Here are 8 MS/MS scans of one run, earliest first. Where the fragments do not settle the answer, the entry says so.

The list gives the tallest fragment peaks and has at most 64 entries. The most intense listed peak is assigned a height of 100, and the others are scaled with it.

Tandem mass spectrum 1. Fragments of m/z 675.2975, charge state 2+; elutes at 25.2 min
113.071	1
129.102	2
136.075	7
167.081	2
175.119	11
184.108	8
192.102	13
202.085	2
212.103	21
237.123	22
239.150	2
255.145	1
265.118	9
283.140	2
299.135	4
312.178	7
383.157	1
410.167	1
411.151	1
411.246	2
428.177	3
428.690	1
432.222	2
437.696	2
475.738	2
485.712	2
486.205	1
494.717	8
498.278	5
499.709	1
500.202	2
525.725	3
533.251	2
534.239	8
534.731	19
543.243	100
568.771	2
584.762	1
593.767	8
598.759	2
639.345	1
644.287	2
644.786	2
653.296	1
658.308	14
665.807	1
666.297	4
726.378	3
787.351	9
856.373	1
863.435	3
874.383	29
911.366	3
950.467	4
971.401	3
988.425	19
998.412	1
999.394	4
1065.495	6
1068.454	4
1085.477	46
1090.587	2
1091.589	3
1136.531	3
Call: YTPNSEC(cam)SVHR
Assignment confidence: 99%
Modifications: carbamidomethylation on C7
Chemical formula: C55H84N18O20S
Precursor error: -1.9 ppm
Matched intensity: 82%
Observed mass: 1348.580 Da
Stretches of unproven order: none
Peak annotations:
y9++ 543.243
y9 1085.477
y7 874.383
a2 237.123
int(PN) 212.103
y9-NH3++ 534.731
y8 988.425
y5 658.308
y1 175.119
y6 787.351
b2 265.118
y9-H2O++ 534.239
int(PN-CO) 184.108
y10++ 593.767
y8++ 494.717
y2 312.178
immonium Y 136.075
y4 498.278
precursor-H2O++ 666.297
int(PNS) 299.135
y9-NH3 1068.454
y8-NH3 971.401
int(PNSE) 428.177
y3 411.246
y8-H2O++ 485.712
y7++ 437.696
y8-NH3++ 486.205
y7-H2O++ 428.690
y10-H2O++ 584.762
y7-H2O 856.373

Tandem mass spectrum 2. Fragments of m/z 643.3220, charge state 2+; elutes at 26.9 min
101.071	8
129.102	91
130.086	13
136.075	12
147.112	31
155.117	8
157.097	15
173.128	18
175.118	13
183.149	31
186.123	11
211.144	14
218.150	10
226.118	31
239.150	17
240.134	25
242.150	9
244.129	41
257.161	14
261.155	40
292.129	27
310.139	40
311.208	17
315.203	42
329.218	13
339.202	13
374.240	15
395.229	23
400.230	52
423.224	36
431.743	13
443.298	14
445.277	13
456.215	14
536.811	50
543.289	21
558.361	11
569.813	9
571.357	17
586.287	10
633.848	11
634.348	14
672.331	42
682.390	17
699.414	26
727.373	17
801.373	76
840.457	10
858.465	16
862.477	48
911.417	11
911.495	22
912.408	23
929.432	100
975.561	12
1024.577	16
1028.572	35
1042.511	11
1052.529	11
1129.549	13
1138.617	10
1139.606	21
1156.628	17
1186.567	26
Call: VGSIQEEE(me)PQR
Assignment confidence: 85%
Alternatives: anything else (confidence 15%)
Modifications: methylation on E8
Chemical formula: C53H88N16O21
Precursor error: -1.2 ppm
Matched intensity: 40%
Observed mass: 1284.629 Da
Stretches of unproven order: P9-Q10
Peak annotations:
y7 929.432
a2 129.102
y6 801.373
y3 400.230
y5 672.331
b3 244.129
b3-H2O 226.118
y10 1186.567
y7-NH3 912.408
y4 543.289
b2 157.097
y7-H2O++ 456.215
y9 1129.549
y1 175.118
b4-H2O 339.202
y8 1042.511
y7-H2O 911.417
immonium Q 101.071

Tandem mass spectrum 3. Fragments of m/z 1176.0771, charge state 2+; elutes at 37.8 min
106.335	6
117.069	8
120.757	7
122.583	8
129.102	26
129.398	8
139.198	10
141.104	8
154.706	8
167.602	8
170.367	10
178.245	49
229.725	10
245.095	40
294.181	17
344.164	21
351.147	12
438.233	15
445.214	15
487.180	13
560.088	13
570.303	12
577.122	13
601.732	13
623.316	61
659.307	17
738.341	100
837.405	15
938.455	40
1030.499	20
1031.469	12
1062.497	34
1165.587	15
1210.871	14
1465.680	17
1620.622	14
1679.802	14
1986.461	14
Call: KVPM(ox)VTVDGQDNITVN(deam)GQGSFK
Assignment confidence: 85%
Alternatives: anything else (confidence 15%)
Modifications: oxidation on M4 and deamidation on N16
Chemical formula: C100H163N27O36S
Precursor error: -3.3 ppm
Matched intensity: 64%
Observed mass: 2350.140 Da
Stretches of unproven order: K1-V2, P3-T6, V7-D8, G9-D11, N12-I13, G17-Q18, G19-S20, F21-K22
Peak annotations:
y7 738.341
y6 623.316
int(PM(ox)) 245.095
y9 938.455
y20++ 1062.497
y1-H2O 129.102
int(VPM(ox)) 344.164
y20-CH4SO++ 1030.499
y2 294.181
int(PM(ox)VTVD) 659.307
y14 1465.680
y4 438.233
y11 1165.587
y8 837.405
int(PM(ox)VT) 445.214
y16 1679.802

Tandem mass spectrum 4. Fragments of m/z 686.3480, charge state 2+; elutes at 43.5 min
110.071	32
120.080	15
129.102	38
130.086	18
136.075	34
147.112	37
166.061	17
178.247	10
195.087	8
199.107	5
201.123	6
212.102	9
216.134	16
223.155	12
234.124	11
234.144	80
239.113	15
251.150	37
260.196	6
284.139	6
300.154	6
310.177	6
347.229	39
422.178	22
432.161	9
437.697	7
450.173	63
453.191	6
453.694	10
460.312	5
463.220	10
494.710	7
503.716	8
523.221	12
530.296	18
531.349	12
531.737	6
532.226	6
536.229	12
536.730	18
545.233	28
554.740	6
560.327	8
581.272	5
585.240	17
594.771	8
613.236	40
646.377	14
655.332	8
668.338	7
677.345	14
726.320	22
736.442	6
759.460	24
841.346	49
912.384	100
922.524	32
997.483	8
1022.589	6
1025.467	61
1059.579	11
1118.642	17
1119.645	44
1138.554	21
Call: GN(-nh3)GTHYIDAILSK
Assignment confidence: 70%
Alternatives: anything else (confidence 30%)
Observed mass: 1370.681 Da
Peak annotations:
b9 912.384
y2 234.144
b5 450.173
b10 1025.467
b8 841.346
b6 613.236
y3 347.229
y1-H2O 129.102
y1 147.112
immonium Y 136.075
immonium H 110.071
y8 922.524
y7 759.460
b7 726.320
a5 422.178
b11 1138.554
y1-NH3 130.086
y9++ 530.296
a6 585.240
y2-H2O 216.134
int(TH) 239.113
precursor-H2O++ 677.345
y6 646.377
y5 531.349
y9 1059.579
int(YIDA) 463.220
b5-H2O 432.161
int(LS) 201.123
int(IDA) 300.154
y4 460.312

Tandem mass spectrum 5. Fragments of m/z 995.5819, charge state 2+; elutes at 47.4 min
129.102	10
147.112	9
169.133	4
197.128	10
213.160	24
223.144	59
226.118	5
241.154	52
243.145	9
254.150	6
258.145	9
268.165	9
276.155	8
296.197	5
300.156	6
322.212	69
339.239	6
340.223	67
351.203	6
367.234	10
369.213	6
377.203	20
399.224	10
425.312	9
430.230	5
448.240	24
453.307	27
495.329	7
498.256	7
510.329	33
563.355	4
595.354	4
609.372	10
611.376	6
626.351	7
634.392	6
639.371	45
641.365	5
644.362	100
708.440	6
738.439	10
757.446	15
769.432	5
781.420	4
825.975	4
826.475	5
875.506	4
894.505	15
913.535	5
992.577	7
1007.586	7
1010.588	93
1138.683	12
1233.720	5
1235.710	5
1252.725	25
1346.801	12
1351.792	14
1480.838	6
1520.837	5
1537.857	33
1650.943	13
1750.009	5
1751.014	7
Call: (+26)-ITVIGEVNKPGVIPVATEK
Assignment confidence: 90%
Modifications: an acetaldehyde adduct on the N-terminus
Precursor error: -0.9 ppm
Matched intensity: 92%
Protein: Polysaccharide export protein (D2S45_06220, A0A424Z8S6)
Observed mass: 1989.149 Da
Stretches of unproven order: I1-T2, G11-V12, P14-V15
Peak annotations:
y6 644.362
y10 1010.588
b3-H2O 322.212
b3 340.223
b2-H2O 223.144
b2 241.154
b6 639.371
y15 1537.857
b5 510.329
b4 453.307
y12 1252.725
a2 213.160
y4 448.240
y3 377.203
y7 757.446
y13 1351.792
y16 1650.943
b13 1346.801
y11 1138.683
int(PGVI) 367.234
int(PV) 197.128
b7 738.439
int(VIGE) 399.224
y1-H2O 129.102
int(PVA) 268.165
a4 425.312
y1 147.112
y2-H2O 258.145
int(NK) 243.145
y2 276.155
y10-H2O 992.577
y6-H2O 626.351
int(PVATE) 498.256
y17 M+1 1751.014
int(PGV) 254.150
y14 1480.838
int(PVAT) 369.213
int(IGE) 300.156
a6 611.376
y4-H2O 430.230
y16++ M+1 826.475
y9 913.535
y15-NH3 1520.837
b12 1233.720
y12-NH3 1235.710
y17 1750.009
y15++ 769.432
y16++ 825.975
int(PV-CO) 169.133
y17++ 875.506
int(PGVIPV) 563.355

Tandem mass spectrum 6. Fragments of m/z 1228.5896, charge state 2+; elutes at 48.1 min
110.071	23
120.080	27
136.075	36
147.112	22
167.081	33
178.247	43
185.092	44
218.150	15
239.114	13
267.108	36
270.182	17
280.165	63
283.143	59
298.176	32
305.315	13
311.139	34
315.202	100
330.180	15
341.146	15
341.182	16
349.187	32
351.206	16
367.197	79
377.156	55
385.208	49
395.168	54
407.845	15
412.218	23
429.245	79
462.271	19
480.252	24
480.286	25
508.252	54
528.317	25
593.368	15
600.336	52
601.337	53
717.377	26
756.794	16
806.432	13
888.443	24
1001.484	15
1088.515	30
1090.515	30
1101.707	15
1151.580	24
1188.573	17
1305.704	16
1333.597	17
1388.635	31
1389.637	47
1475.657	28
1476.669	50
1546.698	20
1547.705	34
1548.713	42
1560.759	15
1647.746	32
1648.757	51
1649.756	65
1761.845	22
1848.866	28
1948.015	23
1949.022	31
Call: FYPSLSITASGGWSNGNGMVNPAK as its M+1 isotope
Assignment confidence: 99%
Modifications: none
Chemical formula: C109H163N29O34S
Matched intensity: 45%
Observed mass: 2455.165 Da (M+1 peak)
Stretches of unproven order: F1-Y2, P3-I7, G11-W13, N15-M19
Peak annotations:
y3 315.202
y4 429.245
y17 M+2 1649.756
a2 283.143
y17 M+1 1648.757
y15 M+1 1476.669
int(PSLS) 385.208
y14 M+1 1389.637
y16 M+2 1548.713
immonium Y 136.075
b2 311.139
y16 M+1 1547.705
y17 1647.746
y3-NH3 298.176
y14 1388.635
y11 1088.515
y15 1475.657
immonium F 120.080
y5 528.317
y4-NH3 412.218
y1 147.112
y16 1546.698
y10 1001.484
y2 218.150

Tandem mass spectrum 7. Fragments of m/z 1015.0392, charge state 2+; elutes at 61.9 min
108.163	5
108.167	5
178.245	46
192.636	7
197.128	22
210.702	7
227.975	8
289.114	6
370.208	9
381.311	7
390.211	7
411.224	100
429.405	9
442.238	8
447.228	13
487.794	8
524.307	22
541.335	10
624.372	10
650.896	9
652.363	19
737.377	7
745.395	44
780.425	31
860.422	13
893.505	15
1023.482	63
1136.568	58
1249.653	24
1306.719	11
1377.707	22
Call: (+26)-IGVDLQQIIYDGGAIGSQR
Assignment confidence: 90%
Modifications: an acetaldehyde adduct on the N-terminus
Precursor error: -0.1 ppm
Matched intensity: 76%
Observed mass: 2028.064 Da
Stretches of unproven order: I1-G2, V3-D4, G12-I15, S17-R19
Peak annotations:
b4 411.224
y10 1023.482
y11 1136.568
y8 745.395
b7 780.425
y12 1249.653
b5 524.307
y13 1377.707
b2 197.128
b6 652.363
b8 893.505
y9 860.422
y4 447.228
a6 624.372
int(LQQ) 370.208
y3 390.211

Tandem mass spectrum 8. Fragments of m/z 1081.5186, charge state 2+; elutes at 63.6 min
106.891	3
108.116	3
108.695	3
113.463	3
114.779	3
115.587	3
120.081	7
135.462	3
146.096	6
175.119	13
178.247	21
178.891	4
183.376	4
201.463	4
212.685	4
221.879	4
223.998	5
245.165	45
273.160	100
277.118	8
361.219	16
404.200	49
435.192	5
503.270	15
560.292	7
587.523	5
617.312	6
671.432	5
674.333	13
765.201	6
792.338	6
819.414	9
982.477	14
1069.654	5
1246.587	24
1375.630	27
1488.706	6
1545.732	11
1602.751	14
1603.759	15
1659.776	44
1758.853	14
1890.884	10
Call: (+26)-VFMVGGGLEYTYNNMVSVR
Assignment confidence: 85%
Alternatives: anything else (confidence 15%)
Modifications: an acetaldehyde adduct on the N-terminus
Precursor error: -5.1 ppm
Matched intensity: 79%
Observed mass: 2161.023 Da
Stretches of unproven order: V1-F2, Y10-T11, N13-V16, S17-V18
Peak annotations:
b2 273.160
b3 404.200
a2 245.165
y15 1659.776
y11 1375.630
y10 1246.587
y3 361.219
b4 503.270
y14 M+1 1603.759
y8 982.477
y16 1758.853
y14 1602.751
y1 175.119
b7 674.333
y13 1545.732
y7 819.414
immonium F 120.081
b5 560.292
b6 617.312
y12 1488.706

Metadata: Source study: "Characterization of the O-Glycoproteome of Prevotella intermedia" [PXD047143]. Organism of origin: Prevotella intermedia ATCC 25611 = DSM 20706. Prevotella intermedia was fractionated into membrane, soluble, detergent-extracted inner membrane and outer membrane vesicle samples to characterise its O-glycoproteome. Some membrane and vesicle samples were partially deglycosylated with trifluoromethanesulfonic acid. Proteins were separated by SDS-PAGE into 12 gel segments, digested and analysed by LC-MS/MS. Recorded for this sample: strain: ATCC 25611. The enzyme used for digestion was trypsin. Spectra were acquired on Orbitrap Fusion Lumos.